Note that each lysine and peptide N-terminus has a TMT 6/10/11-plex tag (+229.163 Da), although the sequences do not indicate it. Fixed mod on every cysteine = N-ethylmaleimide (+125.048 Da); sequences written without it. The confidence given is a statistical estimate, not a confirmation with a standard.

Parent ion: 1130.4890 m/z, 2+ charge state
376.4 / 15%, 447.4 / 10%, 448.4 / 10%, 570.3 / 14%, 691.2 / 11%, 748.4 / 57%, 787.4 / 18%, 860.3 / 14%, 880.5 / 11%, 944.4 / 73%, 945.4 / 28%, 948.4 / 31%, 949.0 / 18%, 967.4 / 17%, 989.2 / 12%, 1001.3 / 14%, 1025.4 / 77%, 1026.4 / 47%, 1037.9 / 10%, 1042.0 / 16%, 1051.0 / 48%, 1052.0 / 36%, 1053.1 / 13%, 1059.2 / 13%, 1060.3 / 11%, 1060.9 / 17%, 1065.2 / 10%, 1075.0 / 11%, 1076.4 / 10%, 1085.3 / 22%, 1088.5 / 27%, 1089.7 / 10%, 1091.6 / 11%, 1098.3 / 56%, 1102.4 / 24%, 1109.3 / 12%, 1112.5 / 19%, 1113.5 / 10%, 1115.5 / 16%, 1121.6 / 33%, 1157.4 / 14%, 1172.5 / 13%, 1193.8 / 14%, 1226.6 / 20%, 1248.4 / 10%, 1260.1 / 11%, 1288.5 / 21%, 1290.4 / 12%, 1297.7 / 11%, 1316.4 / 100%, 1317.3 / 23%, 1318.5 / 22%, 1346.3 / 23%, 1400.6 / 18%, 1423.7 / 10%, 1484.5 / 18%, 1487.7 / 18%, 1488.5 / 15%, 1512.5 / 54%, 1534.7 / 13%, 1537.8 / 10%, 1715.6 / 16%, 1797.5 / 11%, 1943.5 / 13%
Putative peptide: SCCSCCPVGCSK 0.99
Modifications: only the fixed ones; Formula: C88[13C]8H148N20[15N]2O30S5; Calculated monoisotopic mass: 2258.9544 Da; Precursor error: +4.0 ppm; Matched intensity: 38%; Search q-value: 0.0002; Taxon: Mus musculus; Measured neutral mass: 2258.963 Da; Residues the ladder does not order: S1-C2, P7-V8, S11-K12
What each peak is: 691.2 [y3], 748.4 [y4], 860.3 [b4], 944.4 [y6], 945.4 [y6 isotope], 1088.5 [b5], 1121.6 [prec-18^2+], 1172.5 [y7], 1288.5 [a6], 1316.4 [b6], 1317.3 [b6 isotope], 1400.6 [y8], 1487.7 [y9], 1488.5 [y9 isotope], 1512.5 [b8], 1715.6 [y10], 1797.5 [b10]

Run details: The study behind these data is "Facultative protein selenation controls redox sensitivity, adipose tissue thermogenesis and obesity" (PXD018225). Taxonomy: Mus musculus. Cleaved with trypsin. Acquisition: CID on LTQ Orbitrap Velos. Fragment tolerance: 0.5 m/z.